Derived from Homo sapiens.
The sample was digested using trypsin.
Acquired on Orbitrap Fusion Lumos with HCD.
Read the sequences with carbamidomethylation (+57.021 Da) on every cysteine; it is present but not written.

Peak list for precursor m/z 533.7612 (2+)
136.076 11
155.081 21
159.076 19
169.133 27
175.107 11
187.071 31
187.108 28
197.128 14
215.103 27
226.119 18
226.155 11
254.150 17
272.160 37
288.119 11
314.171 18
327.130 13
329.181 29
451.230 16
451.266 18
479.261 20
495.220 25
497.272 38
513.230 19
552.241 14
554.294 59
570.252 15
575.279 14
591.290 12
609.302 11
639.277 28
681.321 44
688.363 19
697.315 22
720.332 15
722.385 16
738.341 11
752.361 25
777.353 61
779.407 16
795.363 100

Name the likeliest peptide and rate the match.
GETGPAGPAGPVG (prob. 0.99)

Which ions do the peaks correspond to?
175.107 -> y2 | 272.160 -> y3 | 329.181 -> y4 | 497.272 -> y6 | 554.294 -> y7 | 722.385 -> y9 | 779.407 -> y10 | 187.071 -> b2 | 288.119 -> b3 | 513.230 -> b6 | 570.252 -> b7 | 738.341 -> b9 | 795.363 -> b10 | 254.150 -> y3-H2O | 327.130 -> b4-H2O | 495.220 -> b6-H2O | 552.241 -> b7-H2O | 720.332 -> b9-H2O | 777.353 -> b10-H2O | 159.076 -> a2 | 155.081 -> GP internal | 169.133 -> PV-CO internal | 197.128 -> PV internal | 226.119 -> GPA internal | 451.230 -> PAGPAG internal

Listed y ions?
y2, y3, y4, y6, y7, y9 and y10.

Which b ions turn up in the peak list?
b2, b3, b6, b7, b9 and b10.

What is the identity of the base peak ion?
Ion: b10. m/z: 795.363. Corresponds to the first 10 residues (GETGPAGPAG), charge 1+.